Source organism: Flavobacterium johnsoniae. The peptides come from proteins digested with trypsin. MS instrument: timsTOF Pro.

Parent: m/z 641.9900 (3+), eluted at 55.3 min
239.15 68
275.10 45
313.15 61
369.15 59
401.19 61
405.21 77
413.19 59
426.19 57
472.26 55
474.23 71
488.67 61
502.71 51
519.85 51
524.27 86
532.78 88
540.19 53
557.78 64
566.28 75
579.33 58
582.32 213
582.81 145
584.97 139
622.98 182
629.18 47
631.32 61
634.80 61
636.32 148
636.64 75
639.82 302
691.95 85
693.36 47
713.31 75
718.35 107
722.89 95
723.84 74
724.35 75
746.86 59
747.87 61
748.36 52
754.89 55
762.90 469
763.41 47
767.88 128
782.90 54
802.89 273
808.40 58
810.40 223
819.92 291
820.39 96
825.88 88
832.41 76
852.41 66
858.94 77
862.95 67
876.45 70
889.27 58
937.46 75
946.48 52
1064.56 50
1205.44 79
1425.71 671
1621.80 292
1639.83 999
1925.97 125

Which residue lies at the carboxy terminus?
Lysine (K).

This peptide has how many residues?
The peptide is 16 residues long.

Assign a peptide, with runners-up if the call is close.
{"DGINVFDVQKDNREFK": "99%"}

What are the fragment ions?
405.21: y3-18; 524.27: y8-17^2; 532.78: y8^2; 579.33: y4; 582.32: y9^2; 631.32: y10-17^2; 636.32: parent-17^3; 639.82: y10^2; 693.36: y5; 762.90: y12^2; 808.40: y6; 819.92: y13^2; 876.45: y14^2; 1064.56: y8; 1425.71: y11; 1621.80: y13-17

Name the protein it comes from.
Porin (SAMN05444388_101124, A0A1M5FVJ1), residues 35 to 50.

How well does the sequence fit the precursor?
Calc. m/z 641.9902, error -0.2 ppm.